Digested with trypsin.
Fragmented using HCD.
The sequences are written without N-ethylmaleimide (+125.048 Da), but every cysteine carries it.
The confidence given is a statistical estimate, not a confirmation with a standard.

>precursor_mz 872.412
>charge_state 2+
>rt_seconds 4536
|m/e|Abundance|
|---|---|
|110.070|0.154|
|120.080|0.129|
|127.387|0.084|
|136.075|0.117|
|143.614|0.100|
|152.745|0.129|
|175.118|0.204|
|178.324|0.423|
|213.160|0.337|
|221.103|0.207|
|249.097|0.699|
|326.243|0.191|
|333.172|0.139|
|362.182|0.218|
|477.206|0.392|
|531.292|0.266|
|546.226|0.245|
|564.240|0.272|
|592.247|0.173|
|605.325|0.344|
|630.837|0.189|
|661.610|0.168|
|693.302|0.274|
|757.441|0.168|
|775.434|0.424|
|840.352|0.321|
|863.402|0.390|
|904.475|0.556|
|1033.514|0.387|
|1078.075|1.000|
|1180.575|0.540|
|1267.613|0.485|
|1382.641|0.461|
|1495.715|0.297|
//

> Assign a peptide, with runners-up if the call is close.
[Gln->pyro-Glu]-QHLDSFEEGLTSLER
Probability correct: 99%

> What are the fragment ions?
175.118: y1
605.325: y5
775.434: y7
904.475: y8
1033.514: y9
1180.575: y10
1267.613: y11
1382.641: y12
1495.715: y13
249.097: b2
362.182: b3
477.206: b4
564.240: b5
840.352: b7
546.226: b5-H2O
693.302: b6-H2O
221.103: a2
863.402: prec-H2O^2
110.070: imm. H
120.080: imm. F

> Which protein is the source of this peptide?
Sorting nexin-4 (RHTO0S_14e02036g, A0A061BHE1, Rhodotorula toruloides), residues 255 to 269; it is shared, with other genes numbering 2.